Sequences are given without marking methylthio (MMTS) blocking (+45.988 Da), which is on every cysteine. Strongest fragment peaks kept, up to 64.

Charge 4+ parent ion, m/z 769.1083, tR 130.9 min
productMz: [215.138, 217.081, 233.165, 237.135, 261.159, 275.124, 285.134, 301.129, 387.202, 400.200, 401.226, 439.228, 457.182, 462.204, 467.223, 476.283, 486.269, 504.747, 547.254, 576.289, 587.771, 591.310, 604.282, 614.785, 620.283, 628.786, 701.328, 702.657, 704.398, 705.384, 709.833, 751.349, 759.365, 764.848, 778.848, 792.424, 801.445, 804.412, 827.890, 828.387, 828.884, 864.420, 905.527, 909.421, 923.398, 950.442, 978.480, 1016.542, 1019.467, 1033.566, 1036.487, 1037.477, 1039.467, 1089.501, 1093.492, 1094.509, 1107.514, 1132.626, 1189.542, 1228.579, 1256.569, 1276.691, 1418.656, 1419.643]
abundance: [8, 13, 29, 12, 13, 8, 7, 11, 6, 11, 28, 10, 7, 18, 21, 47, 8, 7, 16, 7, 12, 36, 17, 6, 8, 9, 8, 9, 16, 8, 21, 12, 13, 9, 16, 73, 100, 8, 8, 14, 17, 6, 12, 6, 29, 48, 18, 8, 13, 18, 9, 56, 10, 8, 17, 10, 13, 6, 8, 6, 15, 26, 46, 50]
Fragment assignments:
| m/z | ion |
|---|---|
| 476.283 | y4 |
| 591.310 | y5 +D |
| 704.398 | y6 +I |
| 801.445 | y7 +P |
| 401.226 | y7 2+ |
| 950.442 | y8 +C |
| 1037.477 | y9 +S |
| 587.771 | y10 2+ +H |
| 1418.656 | y12 +PF |
| 709.833 | y12 2+ |
| 759.365 | y13 2+ +V |
| 827.890 | y14 2+ +H |
| 909.421 | y15 2+ +Y |
| 1019.467 | y17 2+ +GY |
| 217.081 | b2 +SE |
| 467.223 | b4 +IH |
| 604.282 | b5 +H |
| 751.349 | b6 +F |
| 923.398 | b8 +GD |
| 462.204 | b8 2+ |
| 1036.487 | b9 +I |
| 1093.492 | b10 +G |
| 547.254 | b10 2+ |
| 1256.569 | b11 +Y |
| 628.786 | b11 2+ |
| 1419.643 | b12 +Y |
| 778.848 | b13 2+ +H |
| 828.387 | b14 2+ +V |
| 439.228 | a4 |
| 576.289 | a5 |
| 1228.579 | a11 |
| 764.848 | prec-NH3 4+ |
| 237.135 | HV internal |
| 275.124 | HH internal |
| 285.134 | HF internal |
| 301.129 | YH internal |
| 400.200 | YHV internal |
| 457.182 | HFGD internal |
| 828.884 | b14 2+ iso1 |
Ranking:
1. SEIHHFGDIGYYHVPFHSCPIDTSIR	99%
PTMs: only the fixed ones
Chemical formula: C139H197N37O39S2
Calculated mass: 3072.4011 Da
Matched intensity: 71%
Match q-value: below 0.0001
Organism: Saccharomyces cerevisiae
Order not fixed by the main ion series: S1-E2, I3-H4, G7-D8, P15-F16, T23-R26

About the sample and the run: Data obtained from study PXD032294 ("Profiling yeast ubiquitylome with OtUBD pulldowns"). Species: Saccharomyces cerevisiae. Proteolytic enzyme: trypsin. The spectra were recorded on Q Exactive.